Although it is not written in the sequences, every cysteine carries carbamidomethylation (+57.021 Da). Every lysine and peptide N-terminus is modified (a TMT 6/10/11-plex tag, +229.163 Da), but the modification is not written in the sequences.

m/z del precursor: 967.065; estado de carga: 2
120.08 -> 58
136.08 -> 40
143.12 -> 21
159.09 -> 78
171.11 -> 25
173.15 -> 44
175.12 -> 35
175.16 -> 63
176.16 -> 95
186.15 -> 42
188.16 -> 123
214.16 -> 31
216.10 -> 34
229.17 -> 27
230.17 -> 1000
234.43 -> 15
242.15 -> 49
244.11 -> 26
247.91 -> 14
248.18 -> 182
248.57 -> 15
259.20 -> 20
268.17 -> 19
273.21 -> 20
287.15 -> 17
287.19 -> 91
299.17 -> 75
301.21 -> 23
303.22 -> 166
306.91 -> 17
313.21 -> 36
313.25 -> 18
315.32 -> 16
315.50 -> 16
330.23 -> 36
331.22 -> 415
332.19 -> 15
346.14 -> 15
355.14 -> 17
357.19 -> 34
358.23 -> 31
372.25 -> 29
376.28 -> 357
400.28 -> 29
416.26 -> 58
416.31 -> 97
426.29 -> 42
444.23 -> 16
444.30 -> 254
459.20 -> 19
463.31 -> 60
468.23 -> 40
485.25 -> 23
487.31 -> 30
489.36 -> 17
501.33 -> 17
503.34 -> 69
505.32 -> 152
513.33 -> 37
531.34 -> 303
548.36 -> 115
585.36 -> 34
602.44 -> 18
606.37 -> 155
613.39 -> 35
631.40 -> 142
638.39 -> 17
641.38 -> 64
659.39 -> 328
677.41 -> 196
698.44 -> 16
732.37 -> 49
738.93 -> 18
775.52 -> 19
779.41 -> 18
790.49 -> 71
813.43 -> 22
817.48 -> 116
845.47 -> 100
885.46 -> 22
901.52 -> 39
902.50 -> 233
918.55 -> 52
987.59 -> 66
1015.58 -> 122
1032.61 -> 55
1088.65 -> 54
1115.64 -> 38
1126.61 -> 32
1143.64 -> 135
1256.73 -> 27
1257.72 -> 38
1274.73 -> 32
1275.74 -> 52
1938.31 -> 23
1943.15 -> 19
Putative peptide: TLSQWGLQIATEK 0.99
Modified residues: only the fixed ones
Elemental formula: C82[13C]8H147N19[15N]2O25
Theoretical neutral mass: 1932.1086 Da
Share of listed intensity explained: 73%
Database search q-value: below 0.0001
Fragment matches: 230.17 (tag ion) | 331.22 (b1) | 376.28 (y1) | 659.39 (b4) | 531.34 (b3) | 444.30 (b2) | 902.50 (b6) | 677.41 (y4) | 303.22 (a1) | 606.37 (y3) | 505.32 (y2) | 631.40 (a4) | 1143.64 (b8) | 1015.58 (b7) | 817.48 (a5) | 845.47 (b5) | 416.31 (a2) | 159.09 (immonium W) | 299.17 (int. GLQ) | 790.49 (y5) | 503.34 (a3) | 987.59 (a7) | 641.38 (b4-18) | 1088.65 (y8) | 918.55 (y6) | 242.15 (int. LQ) | 426.29 (b2-18) | 901.52 (y6-17) | 1115.64 (a8) | 513.33 (b3-18) | 216.10 (int. SQ) | 357.19 (int. WGL) | 1126.61 (b8-17) | 1274.73 (y9) | 214.16 (int. LQ-28) | 487.31 (y2-18) | 1256.73 (b9) | 244.11 (int. WG) | 171.11 (int. GL) | 485.25 (int. QWGL) | 885.46 (b6-17) | 143.12 (int. GL-28) | 459.20 (int. SQWG)

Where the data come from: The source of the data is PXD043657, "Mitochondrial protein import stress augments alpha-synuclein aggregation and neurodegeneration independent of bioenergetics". The sample originates from Mus musculus. Sample conditions: material: spinal cord, Triton X-100 insoluble fraction; extract: 0.5% Triton X-100 insoluble fraction. The enzyme used for digestion was trypsin. Spectrometer: Orbitrap Fusion Lumos.